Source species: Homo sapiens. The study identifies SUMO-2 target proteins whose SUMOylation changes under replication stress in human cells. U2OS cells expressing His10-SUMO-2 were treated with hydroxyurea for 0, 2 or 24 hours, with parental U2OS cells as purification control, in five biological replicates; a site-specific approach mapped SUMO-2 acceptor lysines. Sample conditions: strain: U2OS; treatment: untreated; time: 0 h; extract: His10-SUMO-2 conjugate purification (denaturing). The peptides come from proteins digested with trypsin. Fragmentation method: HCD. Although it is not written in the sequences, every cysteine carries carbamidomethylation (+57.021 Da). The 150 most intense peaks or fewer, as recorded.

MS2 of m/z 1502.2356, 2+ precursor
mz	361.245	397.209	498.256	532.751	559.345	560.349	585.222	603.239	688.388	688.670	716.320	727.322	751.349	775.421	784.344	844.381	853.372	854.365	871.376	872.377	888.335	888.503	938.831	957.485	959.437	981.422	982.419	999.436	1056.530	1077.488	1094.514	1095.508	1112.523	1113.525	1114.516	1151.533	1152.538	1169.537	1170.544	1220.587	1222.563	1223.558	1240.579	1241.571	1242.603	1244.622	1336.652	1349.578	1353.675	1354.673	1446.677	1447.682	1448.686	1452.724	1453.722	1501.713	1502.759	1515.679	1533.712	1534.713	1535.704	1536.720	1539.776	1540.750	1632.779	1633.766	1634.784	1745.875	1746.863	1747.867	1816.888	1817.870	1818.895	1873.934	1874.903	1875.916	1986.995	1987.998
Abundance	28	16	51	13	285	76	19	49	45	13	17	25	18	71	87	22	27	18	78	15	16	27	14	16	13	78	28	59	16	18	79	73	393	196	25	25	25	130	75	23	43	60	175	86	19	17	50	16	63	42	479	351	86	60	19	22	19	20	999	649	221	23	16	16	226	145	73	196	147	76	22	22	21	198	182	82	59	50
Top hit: QVSVTNDGSQLGALVSPECGDLSEPTTLK with an M+1 precursor
Match confidence: likely
Also possible: Q(deam)VSVTNDGSQLGALVSPECGDLSEPTTLK, unlikely
Observed mass: 3002.457 Da (M+1 peak)
Matched peaks (top candidate): 361.25 y3, 397.21 b4-NH3, 498.26 b5-NH3, 559.35 y5, 560.35 y5 13C, 688.39 y6, 727.32 b7-NH3, 775.42 y7, 784.34 b8-NH3, 871.38 b9-NH3, 872.38 b9-NH3 13C, 888.50 y8, 999.44 b10-NH3, 1112.52 b11-NH3, 1113.53 b11-NH3 13C, 1169.54 b12-NH3, 1170.54 b12-NH3 13C, 1220.59 y11, 1240.58 b13-NH3, 1353.68 b14-NH3, 1354.67 b14-NH3 13C, 1446.68 y13, 1447.68 y13 13C, 1448.69 y13 13C2, 1452.72 b15-NH3, 1453.72 b15-NH3 13C, 1533.71 y14, 1534.71 y14 13C, 1535.70 y14 13C2, 1536.72 y14 13C3, 1539.78 b16-NH3, 1632.78 y15, 1745.88 y16, 1816.89 y17, 1873.93 y18, 1987.00 y19, 1988.00 y19 13C